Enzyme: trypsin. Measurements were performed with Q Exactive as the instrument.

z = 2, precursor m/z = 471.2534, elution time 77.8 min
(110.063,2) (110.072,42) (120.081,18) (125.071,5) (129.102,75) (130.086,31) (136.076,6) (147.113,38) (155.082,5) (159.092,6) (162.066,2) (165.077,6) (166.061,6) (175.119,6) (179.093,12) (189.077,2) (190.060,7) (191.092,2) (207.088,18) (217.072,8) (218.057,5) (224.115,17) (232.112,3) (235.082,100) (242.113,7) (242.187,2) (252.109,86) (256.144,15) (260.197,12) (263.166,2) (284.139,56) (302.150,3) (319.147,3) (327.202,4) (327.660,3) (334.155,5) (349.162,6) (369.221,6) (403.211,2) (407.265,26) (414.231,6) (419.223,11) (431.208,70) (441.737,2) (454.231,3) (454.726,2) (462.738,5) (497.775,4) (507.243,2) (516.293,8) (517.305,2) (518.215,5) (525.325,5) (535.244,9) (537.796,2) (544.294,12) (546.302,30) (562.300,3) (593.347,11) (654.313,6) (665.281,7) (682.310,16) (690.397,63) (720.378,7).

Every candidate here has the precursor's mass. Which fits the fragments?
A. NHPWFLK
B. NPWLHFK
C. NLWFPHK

NHPWFLK, candidate A.

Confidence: confident, 99%
Explained peaks:
147.113  y1+
260.197  y2+
407.265  y3+
593.347  y4+
690.397  y5+
414.231  y6++
252.109  b2+
349.162  b3+
535.244  b4+
682.310  b5+
129.102  y1-H2O+
130.086  y1-NH3+
242.187  y2-H2O+
235.082  b2-NH3+
518.215  b4-NH3+
665.281  b5-NH3+
224.115  a2+
507.243  a4+
654.313  a5+
462.738  precursor-NH3++
256.144  internal PW-CO
284.139  internal PW
334.155  internal WF
431.208  internal PWF
544.294  internal PWFL
110.072  imm H
120.081  imm F
159.092  imm W